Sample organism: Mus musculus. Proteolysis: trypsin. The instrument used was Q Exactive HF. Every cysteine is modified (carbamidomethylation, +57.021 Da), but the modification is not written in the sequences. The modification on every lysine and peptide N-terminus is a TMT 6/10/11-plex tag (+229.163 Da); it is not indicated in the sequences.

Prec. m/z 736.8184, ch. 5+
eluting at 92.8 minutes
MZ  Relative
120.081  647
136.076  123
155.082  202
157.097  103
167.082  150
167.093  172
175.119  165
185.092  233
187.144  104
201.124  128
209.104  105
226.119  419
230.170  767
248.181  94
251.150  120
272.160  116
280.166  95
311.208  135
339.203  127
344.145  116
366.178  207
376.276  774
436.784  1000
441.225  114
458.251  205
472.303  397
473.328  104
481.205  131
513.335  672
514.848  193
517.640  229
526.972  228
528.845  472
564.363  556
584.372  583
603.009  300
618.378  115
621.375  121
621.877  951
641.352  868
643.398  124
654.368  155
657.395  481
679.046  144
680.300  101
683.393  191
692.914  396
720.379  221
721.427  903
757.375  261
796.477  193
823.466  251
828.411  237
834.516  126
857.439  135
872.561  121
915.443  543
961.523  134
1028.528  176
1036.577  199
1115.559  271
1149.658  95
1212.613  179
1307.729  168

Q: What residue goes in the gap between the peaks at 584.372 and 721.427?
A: Measured gap 137.055 versus residue mass 137.059: a match to histidine (H).

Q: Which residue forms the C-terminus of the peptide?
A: K, lysine.

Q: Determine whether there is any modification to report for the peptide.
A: Yes, it carries formylation on S8.

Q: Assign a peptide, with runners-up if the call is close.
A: KVADALAS(+27.99)AAGHLDDLPGALSALSDLHAHK (90%)

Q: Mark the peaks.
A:
376.276 → y1
513.335 → y2
584.372 → y3
721.427 → y4
834.516 → y5
1036.577 → y7
1149.658 → y8
1307.729 → y10
654.368 → y10++
823.466 → y14++
872.561 → b4
436.784 → b4++
472.303 → b5++
528.845 → b6++
564.363 → b7++
621.877 → b8++
657.395 → b9++
692.914 → b10++
526.972 → b12+++
603.009 → b14+++
961.523 → b15++
641.352 → b15+++
679.046 → b16+++
155.082 → internal PG
201.124 → internal LS
209.104 → internal HA
226.119 → internal PGA
251.150 → internal HL
272.160 → internal ALS
339.203 → internal LPGA
344.145 → internal LDD
366.178 → internal HLD
481.205 → internal HLDD
230.170 → cleaved tag

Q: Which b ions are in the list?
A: b4, b5, b6, b7, b8, b9, b10, b12, b14, b15 and b16.

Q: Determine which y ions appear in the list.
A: y1, y2, y3, y4, y5, y7, y8, y10 and y14.

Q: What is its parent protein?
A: Hemoglobin subunit alpha (Hba, P01942), residues 62 to 91.

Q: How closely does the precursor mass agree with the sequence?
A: A theoretical m/z of 736.8133 puts the error at +6.9 ppm.